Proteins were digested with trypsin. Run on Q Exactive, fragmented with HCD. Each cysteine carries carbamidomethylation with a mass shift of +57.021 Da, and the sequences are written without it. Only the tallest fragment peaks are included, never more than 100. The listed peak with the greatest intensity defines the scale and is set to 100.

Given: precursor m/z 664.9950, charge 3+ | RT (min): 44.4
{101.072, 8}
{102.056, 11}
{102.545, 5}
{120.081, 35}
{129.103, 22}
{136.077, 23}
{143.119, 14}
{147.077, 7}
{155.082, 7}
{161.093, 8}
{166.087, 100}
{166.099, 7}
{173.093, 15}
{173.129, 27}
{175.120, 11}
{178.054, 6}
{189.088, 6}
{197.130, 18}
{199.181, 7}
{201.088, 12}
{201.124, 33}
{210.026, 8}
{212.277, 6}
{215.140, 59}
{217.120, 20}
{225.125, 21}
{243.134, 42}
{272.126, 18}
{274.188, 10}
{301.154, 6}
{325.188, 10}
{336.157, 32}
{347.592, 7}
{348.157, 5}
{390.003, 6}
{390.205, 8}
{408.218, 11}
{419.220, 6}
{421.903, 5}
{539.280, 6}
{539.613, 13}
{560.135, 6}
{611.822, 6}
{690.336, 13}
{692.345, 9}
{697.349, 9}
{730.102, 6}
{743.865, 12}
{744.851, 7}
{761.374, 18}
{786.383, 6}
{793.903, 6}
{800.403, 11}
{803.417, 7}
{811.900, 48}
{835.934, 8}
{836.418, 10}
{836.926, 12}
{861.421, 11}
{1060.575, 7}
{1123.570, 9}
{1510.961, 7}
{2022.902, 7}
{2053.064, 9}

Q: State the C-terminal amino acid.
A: Arginine (R).

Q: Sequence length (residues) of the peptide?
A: It has 19 residues.

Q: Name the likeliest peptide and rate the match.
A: EAAVTTSTGDKELTADEVR - 99%

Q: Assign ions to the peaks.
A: a1+ at 102.056, a2+ at 173.093, y1+ at 175.120, b2+ at 201.088, b3+ at 272.126, y2+ at 274.188, y6+ at 690.336, b8+ at 761.374, y7+ at 803.417, y15++ at 811.900, y16++ at 861.421, y9+ at 1060.575

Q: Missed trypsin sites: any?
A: The missed-cleavage count is 1, with no cut after K11.